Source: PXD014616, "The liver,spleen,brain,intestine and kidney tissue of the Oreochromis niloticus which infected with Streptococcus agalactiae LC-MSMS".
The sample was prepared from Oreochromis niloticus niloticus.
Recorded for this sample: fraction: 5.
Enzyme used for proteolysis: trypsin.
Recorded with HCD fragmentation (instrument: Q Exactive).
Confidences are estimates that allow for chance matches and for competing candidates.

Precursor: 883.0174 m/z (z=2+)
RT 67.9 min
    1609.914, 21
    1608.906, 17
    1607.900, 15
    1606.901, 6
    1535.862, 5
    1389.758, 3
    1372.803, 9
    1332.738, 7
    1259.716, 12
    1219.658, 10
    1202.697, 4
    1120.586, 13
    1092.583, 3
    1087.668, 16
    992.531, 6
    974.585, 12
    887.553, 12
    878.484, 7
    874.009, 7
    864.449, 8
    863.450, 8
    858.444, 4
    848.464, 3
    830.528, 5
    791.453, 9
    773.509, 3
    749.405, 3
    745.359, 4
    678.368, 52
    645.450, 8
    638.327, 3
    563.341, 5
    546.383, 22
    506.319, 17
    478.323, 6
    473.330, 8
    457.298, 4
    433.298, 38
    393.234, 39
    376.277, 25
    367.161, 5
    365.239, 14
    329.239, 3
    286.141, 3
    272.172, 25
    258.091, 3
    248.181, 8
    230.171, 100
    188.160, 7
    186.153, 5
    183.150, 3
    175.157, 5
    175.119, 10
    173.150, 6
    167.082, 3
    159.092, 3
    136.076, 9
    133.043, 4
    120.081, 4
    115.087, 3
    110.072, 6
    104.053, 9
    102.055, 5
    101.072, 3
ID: (tmt)-YLGDLSGGQVLGK(tmt)
Reliability: 99%
PTMs: a TMT 6/10/11-plex tag on the N-terminus and a TMT 6/10/11-plex tag on K13
Elemental formula: C74[13C]8H135N17[15N]2O23
Monoisotopic mass: 1764.0187 Da
Mass error: +0.9 ppm
Protein match: Heme oxygenase (HMOX1, A0A669B1F9)
Neutral mass: 1764.020 Da
Residues the ladder does not order: none
Marked peaks: y1 +K(tmt) at 376.28; y2 +G at 433.30; y3 +L at 546.38; y4 +V at 645.45; y5 +Q at 773.51; y6 +G at 830.53; y7 +G at 887.55; y8 +S at 974.59; y9 +L at 1087.67; y10 +D at 1202.70; y11 +G at 1259.72; y12 +L at 1372.80; b1 +(tmt)-Y at 393.23; b2 +L at 506.32; b3 +G at 563.34; b4 +D at 678.37; b5 +L at 791.45; b6 +S at 878.48; b8 +GG at 992.53; b9 +Q at 1120.59; b10 +V at 1219.66; b11 +L at 1332.74; b12 +G at 1389.76; a1 at 365.24; a2 at 478.32; parent-H2O²⁺ at 874.01; LGD internal at 286.14; immonium Q at 101.07; immonium Y at 136.08; cleaved tag at 230.17